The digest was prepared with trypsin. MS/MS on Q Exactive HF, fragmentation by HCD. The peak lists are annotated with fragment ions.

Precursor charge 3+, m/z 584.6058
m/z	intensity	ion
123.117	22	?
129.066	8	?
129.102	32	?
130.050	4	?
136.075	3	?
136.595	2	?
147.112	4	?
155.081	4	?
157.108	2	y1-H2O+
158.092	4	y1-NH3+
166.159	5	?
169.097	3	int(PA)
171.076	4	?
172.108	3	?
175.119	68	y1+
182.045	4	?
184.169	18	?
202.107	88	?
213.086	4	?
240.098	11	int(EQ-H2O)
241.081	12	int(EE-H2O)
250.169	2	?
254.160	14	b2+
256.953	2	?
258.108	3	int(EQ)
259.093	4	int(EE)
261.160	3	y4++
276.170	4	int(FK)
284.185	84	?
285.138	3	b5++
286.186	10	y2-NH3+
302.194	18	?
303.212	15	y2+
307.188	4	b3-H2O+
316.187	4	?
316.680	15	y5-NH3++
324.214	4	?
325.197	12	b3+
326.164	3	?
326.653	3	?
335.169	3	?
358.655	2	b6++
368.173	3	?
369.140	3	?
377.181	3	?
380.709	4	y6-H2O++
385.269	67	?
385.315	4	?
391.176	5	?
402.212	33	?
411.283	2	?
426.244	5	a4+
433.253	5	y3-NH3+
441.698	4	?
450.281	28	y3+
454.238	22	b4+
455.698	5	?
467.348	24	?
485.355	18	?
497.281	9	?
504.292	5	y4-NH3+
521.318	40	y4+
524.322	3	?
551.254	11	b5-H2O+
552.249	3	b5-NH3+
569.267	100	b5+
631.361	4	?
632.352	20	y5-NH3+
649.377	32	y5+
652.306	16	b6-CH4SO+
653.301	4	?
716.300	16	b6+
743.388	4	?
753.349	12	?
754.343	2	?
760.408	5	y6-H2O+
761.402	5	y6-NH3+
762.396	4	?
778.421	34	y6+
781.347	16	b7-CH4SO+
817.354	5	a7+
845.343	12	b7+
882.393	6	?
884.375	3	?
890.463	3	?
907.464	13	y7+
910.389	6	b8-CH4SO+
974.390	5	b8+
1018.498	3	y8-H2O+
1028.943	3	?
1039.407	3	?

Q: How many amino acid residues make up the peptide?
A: A total of 14 residues.

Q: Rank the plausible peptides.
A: RPAEDM[+15.9949]EEEQAFKR, secure

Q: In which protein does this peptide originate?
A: Heterogeneous nuclear ribonucleoprotein K (Hnrnpk, P61979), residues 22 to 35.